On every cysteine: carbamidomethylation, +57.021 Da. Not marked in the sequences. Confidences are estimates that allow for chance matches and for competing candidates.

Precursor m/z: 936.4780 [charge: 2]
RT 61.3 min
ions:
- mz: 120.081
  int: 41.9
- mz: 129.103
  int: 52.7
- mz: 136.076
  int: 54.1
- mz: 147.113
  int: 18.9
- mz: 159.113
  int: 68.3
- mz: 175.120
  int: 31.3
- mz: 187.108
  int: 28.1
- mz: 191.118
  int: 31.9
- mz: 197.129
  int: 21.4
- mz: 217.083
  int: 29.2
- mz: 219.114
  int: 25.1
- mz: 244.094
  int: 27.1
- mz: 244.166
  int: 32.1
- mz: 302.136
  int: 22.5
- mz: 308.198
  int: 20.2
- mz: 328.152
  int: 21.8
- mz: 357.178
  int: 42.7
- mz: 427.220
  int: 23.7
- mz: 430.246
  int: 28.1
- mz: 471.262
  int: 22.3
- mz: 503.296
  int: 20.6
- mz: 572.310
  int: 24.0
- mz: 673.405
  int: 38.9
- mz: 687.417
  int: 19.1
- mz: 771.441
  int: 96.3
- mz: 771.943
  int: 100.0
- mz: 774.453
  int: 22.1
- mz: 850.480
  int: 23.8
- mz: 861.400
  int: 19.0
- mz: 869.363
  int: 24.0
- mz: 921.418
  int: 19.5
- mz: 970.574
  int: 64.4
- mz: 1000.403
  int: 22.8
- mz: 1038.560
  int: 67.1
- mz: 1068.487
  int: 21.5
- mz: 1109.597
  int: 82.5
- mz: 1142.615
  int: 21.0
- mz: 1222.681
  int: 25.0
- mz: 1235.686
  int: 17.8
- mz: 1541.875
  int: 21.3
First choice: AFAGSDTLATSYALSAAVR - 90%
Chemical formula: C82H130N22O28; Calculated mass: 1870.9425 Da; Backbone bonds with an ion: 8 of 18; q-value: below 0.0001; Neutral mass: 1870.941 Da; Residues the ladder does not order: A1-F2, A3-T7, T10-S11, A13-L14, S15-V18
Fragment matches: 120.081 (imm(F)); 136.076 (imm(Y)); 175.120 (y1); 191.118 (a2); 219.114 (b2); 503.296 (y5); 687.417 (y7); 850.480 (y8); 1038.560 (y10); 1109.597 (y11); 1222.681 (y12)

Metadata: Experimental condition: organism: mouse cecal microbiota; treatment: 100% U-13C glucose labelling; medium: deoxygenated M9 medium with 0.3 g/L sodium thioglycolate; setting: anaerobic incubation. The proteins underwent trypsin digestion. These are HCD spectra acquired on Orbitrap Fusion Lumos.